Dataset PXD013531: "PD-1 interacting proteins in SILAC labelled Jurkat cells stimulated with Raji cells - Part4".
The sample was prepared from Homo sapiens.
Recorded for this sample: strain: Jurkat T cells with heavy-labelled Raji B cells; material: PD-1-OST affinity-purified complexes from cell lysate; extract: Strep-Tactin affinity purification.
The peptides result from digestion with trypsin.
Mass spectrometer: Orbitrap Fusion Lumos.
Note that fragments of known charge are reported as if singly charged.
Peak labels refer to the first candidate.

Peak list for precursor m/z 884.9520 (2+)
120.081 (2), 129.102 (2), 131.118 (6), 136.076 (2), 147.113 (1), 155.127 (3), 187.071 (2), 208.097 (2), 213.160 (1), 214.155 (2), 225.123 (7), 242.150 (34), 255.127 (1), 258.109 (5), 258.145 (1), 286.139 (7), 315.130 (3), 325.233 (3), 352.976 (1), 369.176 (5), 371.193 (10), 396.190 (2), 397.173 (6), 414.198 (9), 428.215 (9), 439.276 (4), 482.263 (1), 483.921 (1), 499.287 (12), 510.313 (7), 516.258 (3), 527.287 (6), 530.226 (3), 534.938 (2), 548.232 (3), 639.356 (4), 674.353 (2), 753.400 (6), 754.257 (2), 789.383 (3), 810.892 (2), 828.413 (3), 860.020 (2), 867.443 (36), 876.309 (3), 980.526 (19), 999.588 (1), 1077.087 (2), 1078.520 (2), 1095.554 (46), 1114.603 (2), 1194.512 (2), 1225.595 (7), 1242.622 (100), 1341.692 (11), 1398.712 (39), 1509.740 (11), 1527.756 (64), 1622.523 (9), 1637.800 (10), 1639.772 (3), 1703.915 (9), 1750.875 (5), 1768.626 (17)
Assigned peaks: y1 +K[+8.0142] (155.127), y3 +GI (325.233), y4 +N (439.276), y5 +A (510.313), y6 +E (639.356), y7 +N (753.400), y8 +N (867.443), y9 +I (980.526), y10 +D (1095.554), y11 +F (1242.622), y12 +V (1341.692), y13 +G (1398.712), y14 +E (1527.756), y15(2+) +Q (828.413), b2 +IQ (242.150), b3 +E (371.193), b4 +G (428.215), b5 +V (527.287), b6 +F (674.353), b7 +D (789.383), y10-17 (1078.520), y11-17 (1225.595), y14-18 (1509.740), y15-18 (1637.800), b2-17 (225.123), a2 (214.155), a5 (499.287), internal-EG (187.071), internal-QE (258.109), internal-EGV (286.139), internal-QEG (315.130), internal-QEGV (414.198), immonium F (120.081)
Top hit: IQEGVFDINNEANGIK[+8.0142] 99%
PTMs: a heavy SILAC label on K16 | Precursor mass error: +0.7 ppm | Cleavages seen: 14 of 15 | Protein match: Ras-related protein Rab-2A (RAB2A, P61019) | Location: 171-186 | Taxon: Homo sapiens | Observed mass: 1767.889 Da | Stretches of unproven order: G14-I15